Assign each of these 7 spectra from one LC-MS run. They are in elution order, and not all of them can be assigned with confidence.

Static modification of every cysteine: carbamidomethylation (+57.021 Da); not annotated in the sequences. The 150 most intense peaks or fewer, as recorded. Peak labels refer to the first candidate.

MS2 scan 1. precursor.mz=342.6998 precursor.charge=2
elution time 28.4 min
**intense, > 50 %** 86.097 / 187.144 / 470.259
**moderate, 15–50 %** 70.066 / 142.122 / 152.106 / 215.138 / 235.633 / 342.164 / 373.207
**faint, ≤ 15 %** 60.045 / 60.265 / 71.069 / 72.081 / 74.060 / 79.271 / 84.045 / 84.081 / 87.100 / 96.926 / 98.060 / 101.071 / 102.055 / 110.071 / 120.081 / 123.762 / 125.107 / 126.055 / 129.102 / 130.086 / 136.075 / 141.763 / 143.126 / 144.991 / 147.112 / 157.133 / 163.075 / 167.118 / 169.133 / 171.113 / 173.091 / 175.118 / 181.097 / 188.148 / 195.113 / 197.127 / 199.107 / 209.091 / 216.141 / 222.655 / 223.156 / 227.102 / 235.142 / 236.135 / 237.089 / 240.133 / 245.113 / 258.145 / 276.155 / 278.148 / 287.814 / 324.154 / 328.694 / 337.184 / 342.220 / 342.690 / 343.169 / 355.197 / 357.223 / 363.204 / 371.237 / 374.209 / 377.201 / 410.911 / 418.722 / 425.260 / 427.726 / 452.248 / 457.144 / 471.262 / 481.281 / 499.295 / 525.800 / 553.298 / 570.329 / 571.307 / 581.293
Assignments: {"60.045": "imm S", "70.066": "imm P", "71.069": "imm P 13C", "74.060": "imm T", "86.097": "imm L/I", "87.100": "imm L/I 13C", "167.118": "internal PP-CO", "171.113": "y2-H2O", "181.097": "internal TP-H2O", "187.144": "a2", "188.148": "a2 13C", "195.113": "internal PP", "197.127": "b2-H2O", "199.107": "internal TP", "215.138": "b2", "216.141": "b2 13C", "258.145": "y3-H2O", "276.155": "y3", "355.197": "y4-H2O", "373.207": "y4", "374.209": "y4 13C", "452.248": "y5-H2O", "470.259": "y5", "471.262": "y5 13C", "553.298": "b6", "571.307": "y6"}
Possible peptides: {"ITPPSGI": "speculative", "IPTPSGI": "speculative", "IPTPSGL": "speculative"}

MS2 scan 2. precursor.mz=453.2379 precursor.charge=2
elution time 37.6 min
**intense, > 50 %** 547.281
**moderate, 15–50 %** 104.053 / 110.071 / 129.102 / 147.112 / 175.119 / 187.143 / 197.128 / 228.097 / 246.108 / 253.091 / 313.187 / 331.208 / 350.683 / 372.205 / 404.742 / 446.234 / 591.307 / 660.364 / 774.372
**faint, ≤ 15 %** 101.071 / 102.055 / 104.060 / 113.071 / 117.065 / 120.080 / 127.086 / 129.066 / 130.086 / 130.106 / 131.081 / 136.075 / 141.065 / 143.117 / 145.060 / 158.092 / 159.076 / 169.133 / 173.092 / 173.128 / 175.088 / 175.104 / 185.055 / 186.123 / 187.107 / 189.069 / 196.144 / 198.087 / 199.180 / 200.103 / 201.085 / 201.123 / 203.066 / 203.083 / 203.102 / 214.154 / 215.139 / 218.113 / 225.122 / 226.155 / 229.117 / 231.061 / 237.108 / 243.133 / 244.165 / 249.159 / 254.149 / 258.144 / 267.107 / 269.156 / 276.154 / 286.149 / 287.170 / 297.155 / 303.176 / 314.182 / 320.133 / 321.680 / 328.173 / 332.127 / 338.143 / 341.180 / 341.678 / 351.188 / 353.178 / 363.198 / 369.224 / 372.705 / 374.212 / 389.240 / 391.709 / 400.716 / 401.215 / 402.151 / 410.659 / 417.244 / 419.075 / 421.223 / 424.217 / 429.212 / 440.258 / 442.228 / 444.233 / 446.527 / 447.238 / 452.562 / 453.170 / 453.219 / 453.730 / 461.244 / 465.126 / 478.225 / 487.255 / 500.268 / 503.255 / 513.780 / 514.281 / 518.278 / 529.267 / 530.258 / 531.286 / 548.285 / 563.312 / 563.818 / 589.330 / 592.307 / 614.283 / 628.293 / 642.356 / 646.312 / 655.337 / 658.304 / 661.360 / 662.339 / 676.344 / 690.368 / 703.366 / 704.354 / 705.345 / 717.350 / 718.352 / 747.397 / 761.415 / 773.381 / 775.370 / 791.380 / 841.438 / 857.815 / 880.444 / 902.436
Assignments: {"131.081": "a2", "141.065": "b2-H2O", "158.092": "y1-NH3", "159.076": "b2", "175.119": "y1", "198.087": "b3-H2O", "297.155": "b4-H2O", "363.198": "y3", "444.233": "p-H2O++", "478.225": "y4", "591.307": "y5", "592.307": "y5 13C", "747.397": "y7"}
Possible peptides: {"GTGVLDTSR": "good"}
Modifications: none; Formula: C36H64N12O15; Matched intensity: 10%

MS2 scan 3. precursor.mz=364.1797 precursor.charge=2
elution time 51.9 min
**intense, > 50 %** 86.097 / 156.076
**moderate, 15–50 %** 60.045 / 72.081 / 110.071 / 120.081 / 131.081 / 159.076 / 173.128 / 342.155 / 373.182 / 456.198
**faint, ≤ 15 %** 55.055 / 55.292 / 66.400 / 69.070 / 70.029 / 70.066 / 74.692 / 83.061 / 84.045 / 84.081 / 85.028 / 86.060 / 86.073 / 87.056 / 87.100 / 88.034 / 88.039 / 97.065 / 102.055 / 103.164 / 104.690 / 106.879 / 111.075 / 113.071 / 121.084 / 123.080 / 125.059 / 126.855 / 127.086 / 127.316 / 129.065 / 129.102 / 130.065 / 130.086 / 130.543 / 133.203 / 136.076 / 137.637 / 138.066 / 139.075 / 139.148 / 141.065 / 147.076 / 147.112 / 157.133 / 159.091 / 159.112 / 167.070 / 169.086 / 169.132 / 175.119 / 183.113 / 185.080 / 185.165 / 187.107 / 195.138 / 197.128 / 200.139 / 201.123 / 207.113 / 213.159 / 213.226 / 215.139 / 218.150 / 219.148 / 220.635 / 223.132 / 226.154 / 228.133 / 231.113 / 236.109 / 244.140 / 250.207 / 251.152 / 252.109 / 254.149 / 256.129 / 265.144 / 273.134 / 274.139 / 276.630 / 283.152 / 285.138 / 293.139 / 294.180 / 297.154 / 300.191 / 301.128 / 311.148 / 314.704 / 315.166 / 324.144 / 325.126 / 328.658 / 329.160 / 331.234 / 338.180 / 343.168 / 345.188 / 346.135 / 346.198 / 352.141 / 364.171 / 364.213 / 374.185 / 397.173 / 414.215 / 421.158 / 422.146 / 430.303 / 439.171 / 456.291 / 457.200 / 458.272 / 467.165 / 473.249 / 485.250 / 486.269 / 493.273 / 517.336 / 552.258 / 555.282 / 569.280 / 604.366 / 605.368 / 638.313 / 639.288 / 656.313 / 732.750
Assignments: none
Possible peptides: no reliable match
Seems to contain ions of: RSEISSVLAK (3+, m/z 363.88): y1 147.112, y2 218.150, b2 244.140, y3 331.234, b3 373.182, y4 430.303, b4 486.269, y5 517.336, y6 604.366

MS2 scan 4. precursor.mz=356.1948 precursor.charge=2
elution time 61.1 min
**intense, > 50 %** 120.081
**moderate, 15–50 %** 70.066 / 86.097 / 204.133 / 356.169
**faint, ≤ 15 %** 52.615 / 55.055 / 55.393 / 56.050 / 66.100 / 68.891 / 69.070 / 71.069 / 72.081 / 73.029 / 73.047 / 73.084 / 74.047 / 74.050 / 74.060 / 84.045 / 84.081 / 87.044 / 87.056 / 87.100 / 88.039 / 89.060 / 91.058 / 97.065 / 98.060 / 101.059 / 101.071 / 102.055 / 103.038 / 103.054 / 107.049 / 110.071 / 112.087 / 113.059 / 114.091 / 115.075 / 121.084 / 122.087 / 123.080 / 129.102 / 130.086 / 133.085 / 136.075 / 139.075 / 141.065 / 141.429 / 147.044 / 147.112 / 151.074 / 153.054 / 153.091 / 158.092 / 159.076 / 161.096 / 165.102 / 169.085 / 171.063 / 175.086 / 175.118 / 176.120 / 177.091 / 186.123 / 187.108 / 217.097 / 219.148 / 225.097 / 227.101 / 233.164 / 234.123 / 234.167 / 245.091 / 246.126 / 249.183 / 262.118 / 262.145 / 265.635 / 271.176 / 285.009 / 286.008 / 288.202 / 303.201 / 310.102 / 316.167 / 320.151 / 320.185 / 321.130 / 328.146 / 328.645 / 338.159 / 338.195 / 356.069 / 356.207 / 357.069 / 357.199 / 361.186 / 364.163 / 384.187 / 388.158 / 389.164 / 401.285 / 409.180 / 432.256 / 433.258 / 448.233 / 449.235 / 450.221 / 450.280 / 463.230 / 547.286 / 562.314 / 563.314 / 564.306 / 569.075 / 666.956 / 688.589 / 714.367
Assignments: none
Possible peptides: none found

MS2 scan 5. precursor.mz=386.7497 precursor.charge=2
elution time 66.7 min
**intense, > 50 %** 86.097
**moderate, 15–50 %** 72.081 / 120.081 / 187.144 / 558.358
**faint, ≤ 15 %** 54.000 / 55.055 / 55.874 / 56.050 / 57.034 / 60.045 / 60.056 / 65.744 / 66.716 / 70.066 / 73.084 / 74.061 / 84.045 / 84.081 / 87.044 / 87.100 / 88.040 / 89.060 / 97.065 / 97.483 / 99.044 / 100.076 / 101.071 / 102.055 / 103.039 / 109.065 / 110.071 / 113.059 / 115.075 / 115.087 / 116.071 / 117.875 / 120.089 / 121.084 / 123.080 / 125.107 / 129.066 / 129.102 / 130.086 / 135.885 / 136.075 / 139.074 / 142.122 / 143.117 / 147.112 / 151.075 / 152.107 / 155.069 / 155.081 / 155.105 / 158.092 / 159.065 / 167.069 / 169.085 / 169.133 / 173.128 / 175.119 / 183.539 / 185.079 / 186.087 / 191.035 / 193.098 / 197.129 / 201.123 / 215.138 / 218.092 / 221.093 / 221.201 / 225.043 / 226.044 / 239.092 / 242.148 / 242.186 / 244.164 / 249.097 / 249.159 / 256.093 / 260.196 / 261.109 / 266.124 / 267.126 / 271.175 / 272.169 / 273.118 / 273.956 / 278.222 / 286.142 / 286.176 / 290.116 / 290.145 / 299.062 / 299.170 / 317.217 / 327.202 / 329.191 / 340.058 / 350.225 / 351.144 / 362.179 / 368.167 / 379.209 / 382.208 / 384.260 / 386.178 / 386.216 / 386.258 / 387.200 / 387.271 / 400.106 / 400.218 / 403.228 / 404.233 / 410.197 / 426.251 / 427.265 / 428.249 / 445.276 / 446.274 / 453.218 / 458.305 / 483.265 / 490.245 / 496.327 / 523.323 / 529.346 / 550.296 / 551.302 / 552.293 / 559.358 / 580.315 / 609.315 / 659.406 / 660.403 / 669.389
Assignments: {"74.061": "imm T", "84.045": "imm Q-NH3", "84.081": "imm K-NH3", "86.097": "imm L/I", "87.100": "imm L/I 13C", "101.071": "imm Q", "129.102": "y1-H2O", "130.086": "y1-NH3", "147.112": "y1", "158.092": "internal QG-CO", "186.087": "internal QG", "187.144": "a2", "197.129": "b2-H2O", "215.138": "b2", "242.148": "internal IQ", "242.186": "y2-H2O", "260.196": "y2", "299.170": "internal IQG", "317.217": "y3", "400.218": "internal TIQG", "427.265": "y4-H2O", "428.249": "y4-NH3", "445.276": "y4", "558.358": "y5", "559.358": "y5 13C", "659.406": "y6"}
Possible peptides: {"LTIQGLK": "firm"}
Modifications: none; Formula: C35H65N9O10; Matched intensity: 54%

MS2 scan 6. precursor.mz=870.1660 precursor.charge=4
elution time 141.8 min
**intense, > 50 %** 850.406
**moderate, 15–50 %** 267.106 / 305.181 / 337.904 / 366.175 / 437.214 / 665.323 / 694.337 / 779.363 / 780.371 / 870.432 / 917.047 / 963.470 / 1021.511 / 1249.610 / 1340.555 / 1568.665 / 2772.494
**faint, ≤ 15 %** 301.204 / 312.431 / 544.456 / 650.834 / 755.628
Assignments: none
Possible peptides: unidentified

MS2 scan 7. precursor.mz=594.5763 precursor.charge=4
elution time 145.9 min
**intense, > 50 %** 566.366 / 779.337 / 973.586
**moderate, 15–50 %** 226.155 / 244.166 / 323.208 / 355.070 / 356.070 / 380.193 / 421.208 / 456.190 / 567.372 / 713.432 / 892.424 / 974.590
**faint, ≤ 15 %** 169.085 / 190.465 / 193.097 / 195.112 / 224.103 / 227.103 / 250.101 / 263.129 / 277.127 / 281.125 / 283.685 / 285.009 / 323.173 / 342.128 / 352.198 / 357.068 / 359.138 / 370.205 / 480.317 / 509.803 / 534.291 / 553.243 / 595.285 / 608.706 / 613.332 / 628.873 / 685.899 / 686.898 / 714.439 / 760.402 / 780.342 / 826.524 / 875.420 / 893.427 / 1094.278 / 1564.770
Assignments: none
Possible peptides: none found

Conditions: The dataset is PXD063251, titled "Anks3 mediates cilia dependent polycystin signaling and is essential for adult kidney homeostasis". Organism: Mus musculus. Conditions of this sample: strain: Pkd1 flox/flox; Pax8rtTA; TetOCre; material: primary kidney cell culture; extract: anti-Anks3 immunoprecipitate, 75 kDa gel band. Digested with trypsin. What were the spectra measured on? Q Exactive Plus.